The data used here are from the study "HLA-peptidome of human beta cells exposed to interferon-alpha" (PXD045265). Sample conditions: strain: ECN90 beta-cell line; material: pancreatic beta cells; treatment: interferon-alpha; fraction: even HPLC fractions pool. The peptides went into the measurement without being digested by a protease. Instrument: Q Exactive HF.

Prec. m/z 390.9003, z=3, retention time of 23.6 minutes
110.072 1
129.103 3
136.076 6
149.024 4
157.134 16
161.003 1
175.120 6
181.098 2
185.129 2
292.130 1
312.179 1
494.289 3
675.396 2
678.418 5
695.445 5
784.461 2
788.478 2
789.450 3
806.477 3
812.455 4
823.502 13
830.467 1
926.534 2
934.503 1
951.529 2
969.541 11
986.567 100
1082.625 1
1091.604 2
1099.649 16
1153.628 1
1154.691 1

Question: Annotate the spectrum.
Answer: 986.567 -> y7, 1099.649 -> y8, 157.134 -> a2, 823.502 -> y6, 969.541 -> y7-NH3, 136.076 -> Imm-Y, 175.120 -> y1, 695.445 -> y5, 678.418 -> y5-NH3, 806.477 -> y6-NH3, 185.129 -> b2, 1082.625 -> y8-NH3, 292.130 -> int(YQ), 312.179 -> y2, 110.072 -> Imm-H

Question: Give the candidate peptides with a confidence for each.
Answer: AIYQKVRHR
Chance of being right: 0.99